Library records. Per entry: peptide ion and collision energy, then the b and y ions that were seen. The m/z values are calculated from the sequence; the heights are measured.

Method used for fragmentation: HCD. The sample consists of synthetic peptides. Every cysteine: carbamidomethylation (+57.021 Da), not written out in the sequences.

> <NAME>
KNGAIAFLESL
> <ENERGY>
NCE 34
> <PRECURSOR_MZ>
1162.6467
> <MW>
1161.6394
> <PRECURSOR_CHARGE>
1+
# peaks
219.134 [7] (y2)
243.145 [24] (b2)
300.167 [8] (b3)
371.204 [25] (b4)
484.288 [82] (b5)
555.325 [81] (b6)
702.393 [100] (b7)
792.450 [7] (y7)
815.477 [64] (b8)
944.520 [43] (b9)
1031.552 [21] (b10)

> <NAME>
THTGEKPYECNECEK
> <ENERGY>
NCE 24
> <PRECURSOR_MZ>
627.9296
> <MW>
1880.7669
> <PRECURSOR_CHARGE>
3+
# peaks
239.114 [34] (b2)
340.162 [7] (b3)
614.734 [3] (y9^2)
771.814 [21] (y12^2)
822.337 [100] (y13^2)
1228.461 [7] (y9)

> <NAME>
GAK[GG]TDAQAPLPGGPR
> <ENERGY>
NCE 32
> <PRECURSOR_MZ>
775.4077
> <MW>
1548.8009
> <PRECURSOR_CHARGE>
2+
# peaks
175.119 [2] (y1)
272.172 [3] (y2)
329.193 [3] (y3)
371.204 [49] (b3)
386.215 [5] (y4)
472.251 [12] (b4)
483.267 [64] (y5)
587.278 [5] (b5)
596.352 [5] (y6)
658.315 [12] (b6)
693.404 [100] (y7)
711.378 [16] (y13^2)
746.897 [3] (y14^2)
764.441 [66] (y8)
786.374 [7] (b7)
857.411 [11] (b8)
892.500 [37] (y9)
963.537 [41] (y10)
1067.548 [6] (b10)
1078.564 [52] (y11)
1179.612 [74] (y12)

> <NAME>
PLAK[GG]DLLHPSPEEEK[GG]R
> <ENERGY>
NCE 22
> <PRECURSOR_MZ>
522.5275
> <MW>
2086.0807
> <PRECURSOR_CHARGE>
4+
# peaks
175.119 [9] (y1)
209.132 [7] (y2^2)
211.144 [9] (b2)
273.653 [9] (y3^2)
282.181 [4] (b3)
338.175 [23] (y4^2)
376.719 [4] (b6^2)
396.224 [6] (b10^3)
408.199 [5] (y9^3)
417.257 [35] (y2)
428.575 [7] (b11^3)
451.222 [5] (y6^2)
471.589 [26] (b12^3)
483.588 [15] (y11^3)
501.790 [45] (b8^2)
514.603 [11] (b13^3)
543.265 [34] (y8^2)
546.299 [47] (y3)
557.618 [6] (b14^3)
593.833 [63] (b10^2)
611.794 [9] (y9^2)
626.322 [44] (y14^3)
638.330 [10] (b15^3)
639.346 [15] (b5)
642.359 [5] (b11^2)
664.017 [12] (y15^3)
668.336 [9] (y10^2)
675.342 [61] (y4)
706.880 [100] (b12^2)
771.402 [39] (b13^2)
804.385 [7] (y5)
835.923 [9] (b14^2)
865.514 [7] (b7)

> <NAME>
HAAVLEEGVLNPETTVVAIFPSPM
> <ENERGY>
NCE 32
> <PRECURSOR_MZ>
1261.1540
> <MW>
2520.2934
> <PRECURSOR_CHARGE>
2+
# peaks
209.103 [2] (b2)
247.111 [100] (y2)
280.140 [2] (b3)
334.143 [13] (y3)
379.209 [3] (b4)
431.196 [35] (y4)
492.293 [3] (b5)
578.264 [32] (y5)
621.336 [6] (b6)
680.349 [5] (b13^2)
730.873 [2] (b14^2)
750.378 [8] (b7)
781.396 [2] (b15^2)
807.400 [5] (b8)
880.465 [4] (b17^2)
906.468 [15] (b9)
915.983 [1] (b18^2)
1019.552 [20] (b10)
1133.595 [35] (b11)
1359.690 [3] (b13)
1460.738 [3] (b14)
1561.786 [2] (b15)
1660.854 [4] (b16)
1759.922 [5] (b17)
1830.960 [5] (b18)
1944.044 [6] (b19)

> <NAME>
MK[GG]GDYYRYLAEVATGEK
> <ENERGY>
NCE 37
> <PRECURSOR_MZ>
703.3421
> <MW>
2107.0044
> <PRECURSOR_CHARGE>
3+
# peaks
147.113 [85] (y1)
276.155 [19] (y2)
333.177 [66] (y3)
374.186 [13] (b2)
434.225 [78] (y4)
505.262 [57] (y5)
514.735 [8] (b7^2)
604.330 [31] (y6)
618.833 [6] (y11^2)
688.327 [14] (b10^2)
700.364 [10] (y12^2)
733.373 [17] (y7)
752.848 [12] (b11^2)
781.896 [50] (y13^2)
804.410 [34] (y8)
839.410 [11] (y14^2)
867.920 [100] (y15^2)
917.494 [18] (y9)
988.989 [18] (y16^2)
1080.557 [13] (y10)
1375.646 [9] (b10)
1504.689 [9] (b11)

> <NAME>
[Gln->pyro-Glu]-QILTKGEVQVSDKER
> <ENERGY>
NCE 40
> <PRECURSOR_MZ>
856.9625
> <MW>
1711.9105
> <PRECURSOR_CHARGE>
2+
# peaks
175.119 [58] (y1)
225.123 [8] (b2)
338.207 [11] (b3)
432.257 [70] (y3)
439.255 [22] (b4)
547.283 [8] (y4)
634.315 [25] (y5)
733.384 [22] (y6)
753.414 [7] (b7)
861.442 [23] (y7)
960.511 [34] (y8)
1089.553 [17] (y9)
1146.575 [100] (y10)
1274.670 [19] (y11)
1375.718 [8] (y12)

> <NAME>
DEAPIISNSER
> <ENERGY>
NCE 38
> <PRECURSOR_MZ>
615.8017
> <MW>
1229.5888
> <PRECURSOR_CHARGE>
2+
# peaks
175.119 [18] (y1)
245.077 [79] (b2)
304.162 [2] (y2)
316.114 [9] (b3)
391.194 [5] (y3)
413.167 [4] (b4)
458.248 [7] (y8^2)
505.237 [9] (y4)
592.269 [62] (y5)
705.353 [100] (y6)
818.437 [34] (y7)
915.489 [74] (y8)
986.527 [8] (y9)

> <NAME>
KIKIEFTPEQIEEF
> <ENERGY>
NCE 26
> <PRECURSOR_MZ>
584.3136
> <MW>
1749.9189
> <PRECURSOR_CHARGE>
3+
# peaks
166.086 [100] (y1)
242.186 [3] (b2)
295.129 [20] (y2)
370.281 [2] (b3)
424.171 [8] (y3)
430.766 [3] (b7^2)
483.365 [2] (b4)
537.255 [2] (y4)
543.813 [12] (b9^2)
607.843 [89] (b10^2)
612.408 [3] (b5)
664.385 [66] (b11^2)
728.906 [80] (b12^2)
759.476 [4] (b6)
793.427 [88] (b13^2)
860.524 [13] (b7)
1086.619 [3] (b9)
1214.678 [4] (b10)

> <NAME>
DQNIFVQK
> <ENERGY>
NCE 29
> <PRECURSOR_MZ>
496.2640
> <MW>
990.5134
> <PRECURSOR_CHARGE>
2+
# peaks
147.113 [29] (y1)
244.093 [83] (b2)
261.158 [5] (y4^2)
275.171 [40] (y2)
358.136 [37] (b3)
374.240 [41] (y3)
438.751 [1] (y7^2)
471.220 [12] (b4)
521.308 [92] (y4)
618.288 [3] (b5)
634.392 [38] (y5)
717.357 [4] (b6)
748.435 [100] (y6)

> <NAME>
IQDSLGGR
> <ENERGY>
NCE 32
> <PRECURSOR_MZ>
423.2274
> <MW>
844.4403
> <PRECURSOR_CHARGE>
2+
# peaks
175.119 [6] (y1)
232.140 [2] (y2)
242.150 [11] (b2)
289.162 [25] (y3)
357.177 [2] (b3)
366.685 [1] (y7^2)
402.246 [9] (y4)
489.278 [45] (y5)
604.305 [100] (y6)
732.363 [36] (y7)